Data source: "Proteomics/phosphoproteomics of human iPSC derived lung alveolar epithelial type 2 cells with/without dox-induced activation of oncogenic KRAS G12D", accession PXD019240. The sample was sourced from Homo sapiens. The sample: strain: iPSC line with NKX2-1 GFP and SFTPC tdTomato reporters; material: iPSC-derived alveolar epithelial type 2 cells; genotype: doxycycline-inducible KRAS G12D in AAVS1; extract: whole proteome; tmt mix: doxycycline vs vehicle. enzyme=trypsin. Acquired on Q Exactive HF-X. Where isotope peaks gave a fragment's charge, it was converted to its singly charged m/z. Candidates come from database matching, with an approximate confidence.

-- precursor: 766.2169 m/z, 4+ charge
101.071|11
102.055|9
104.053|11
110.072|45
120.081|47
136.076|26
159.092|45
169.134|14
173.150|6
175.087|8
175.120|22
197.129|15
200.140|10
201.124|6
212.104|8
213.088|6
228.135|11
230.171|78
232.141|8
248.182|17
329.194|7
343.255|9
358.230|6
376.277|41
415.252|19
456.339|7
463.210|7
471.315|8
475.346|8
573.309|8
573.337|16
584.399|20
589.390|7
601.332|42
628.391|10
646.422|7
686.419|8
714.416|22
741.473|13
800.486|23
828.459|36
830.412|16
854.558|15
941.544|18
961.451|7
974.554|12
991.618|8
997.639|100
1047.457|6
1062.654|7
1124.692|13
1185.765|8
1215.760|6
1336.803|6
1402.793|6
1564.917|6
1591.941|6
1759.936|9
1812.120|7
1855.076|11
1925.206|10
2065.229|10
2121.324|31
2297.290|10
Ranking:
* [+229.1629]-GQWINLPVLQLTK[+229.1629]DPLK[+229.1629]TPGR: secure, 98%
Mods: a TMT 6/10/11-plex tag on the N-terminus, a TMT 6/10/11-plex tag on K13 and a TMT 6/10/11-plex tag on K17 | Precursor error: -1.2 ppm | Matched intensity: 46% | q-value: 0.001 | From protein: Aladin (AAAS, Q9NRG9) | Position in protein: 40-60 | Taxon: Homo sapiens | Neutral mass: 3060.838 Da
Assignments:
immonium Q 101.071
immonium W 159.092
y1 175.120
tag ion 230.171
y2 232.141
y3 329.194
b2 415.252
a3 573.337
b3 601.332
a4 686.419
b4 714.416
b5 828.459
b6 941.544
y7 997.639
y12 1812.120
y13 1925.206
b14 2065.229
y15 2121.324